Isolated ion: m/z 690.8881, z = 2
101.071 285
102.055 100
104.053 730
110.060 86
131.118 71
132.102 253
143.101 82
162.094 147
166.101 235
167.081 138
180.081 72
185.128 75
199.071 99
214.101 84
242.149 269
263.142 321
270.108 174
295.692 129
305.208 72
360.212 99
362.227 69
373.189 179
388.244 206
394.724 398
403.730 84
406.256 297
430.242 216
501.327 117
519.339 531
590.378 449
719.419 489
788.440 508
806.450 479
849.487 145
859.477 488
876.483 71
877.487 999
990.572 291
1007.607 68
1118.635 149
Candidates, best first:
1) (itraq8)-TLAESALQML, very high
Mods: an iTRAQ 8-plex tag on the N-terminus; Calculated mass: 1379.7637 Da; Precursor error: -1.5 ppm; Share of listed intensity explained: 74%; Cleavage: one end was not made by the enzyme
What each peak is:
y1+	132.102
y2+	263.142
b1+	406.256
b2+	519.339
b3+	590.378
b4+	719.419
b5+	806.450
b6+	877.487
b7+	990.572
b8+	1118.635
y3-H2O+	373.189
b2-H2O+	501.327
b5-H2O+	788.440
b6-H2O+	859.477
a6+	849.487
int LA	185.128
int LQ	242.149
imm. Q	101.071
imm. E	102.055
imm. M	104.053
whole tag	305.208

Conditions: The protease used was trypsin. Mass spectrometer: Q Exactive.